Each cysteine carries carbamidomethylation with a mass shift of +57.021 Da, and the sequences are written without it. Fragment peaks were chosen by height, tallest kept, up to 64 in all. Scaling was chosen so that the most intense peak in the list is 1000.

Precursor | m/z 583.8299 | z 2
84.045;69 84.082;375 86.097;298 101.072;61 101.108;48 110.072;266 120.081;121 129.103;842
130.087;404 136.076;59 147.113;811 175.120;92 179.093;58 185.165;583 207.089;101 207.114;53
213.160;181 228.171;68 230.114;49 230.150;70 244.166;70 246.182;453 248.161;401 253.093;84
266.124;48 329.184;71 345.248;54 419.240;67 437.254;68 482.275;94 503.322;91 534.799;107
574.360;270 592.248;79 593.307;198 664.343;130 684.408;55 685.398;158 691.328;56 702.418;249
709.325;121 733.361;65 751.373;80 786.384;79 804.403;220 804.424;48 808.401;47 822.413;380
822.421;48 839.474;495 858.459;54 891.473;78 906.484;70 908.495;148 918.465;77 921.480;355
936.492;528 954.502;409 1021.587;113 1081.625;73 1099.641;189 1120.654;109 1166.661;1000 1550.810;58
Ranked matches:
#1 VLS[+27.9949]HQASAVVK, highly likely
Molecular formula: C51H87N15O16
Theoretical neutral mass: 1165.6455 Da
Error: -0.2 ppm
Matched intensity: 76%
Bond coverage: 9 of 10
Protein: Adenylosuccinate lyase (SMACR_05360, A0A8S8ZNG2)
Protein's organism: Sordaria macrospora
Order taken from the database: V1-L2
Interpreted peaks:
m/z 147.113: y1+
m/z 246.182: y2+
m/z 345.248: y3+
m/z 503.322: y5+
m/z 574.360: y6+
m/z 702.418: y7+
m/z 839.474: y8+
m/z 954.502: y9+
m/z 213.160: b2+
m/z 593.307: b5+
m/z 664.343: b6+
m/z 751.373: b7+
m/z 822.413: b8+
m/z 921.480: b9+
m/z 129.103: y1-H2O+
m/z 130.087: y1-NH3+
m/z 228.171: y2-H2O+
m/z 684.408: y7-H2O+
m/z 936.492: y9-H2O+
m/z 733.361: b7-H2O+
m/z 804.403: b8-H2O+
m/z 185.165: a2+
m/z 1166.661: precursor+
m/z 230.114: internal ASA
m/z 253.093: internal S[+27.9949]H
m/z 266.124: internal HQ
m/z 329.184: internal ASAV
m/z 84.045: immonium Q-NH3
m/z 84.082: immonium K-NH3
m/z 86.097: immonium L/I
m/z 101.072: immonium Q
m/z 101.108: immonium K
m/z 110.072: immonium H

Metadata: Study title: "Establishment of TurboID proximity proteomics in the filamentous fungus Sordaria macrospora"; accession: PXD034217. The sample derives from Sordaria macrospora. Conditions of this sample: material: mycelium; medium: Sordaria Westergaard's medium with 50 nM biotin and 40 mg/L arginine; time: 4 days growth; treatment: biotin boost 10 µM, 30 min; extract: biotin affinity purification (Strep-Tactin). The sample was digested using trypsin. Spectra from Q Exactive HF. Fragment peaks have been charge-reduced to 1+ wherever their charge could be determined.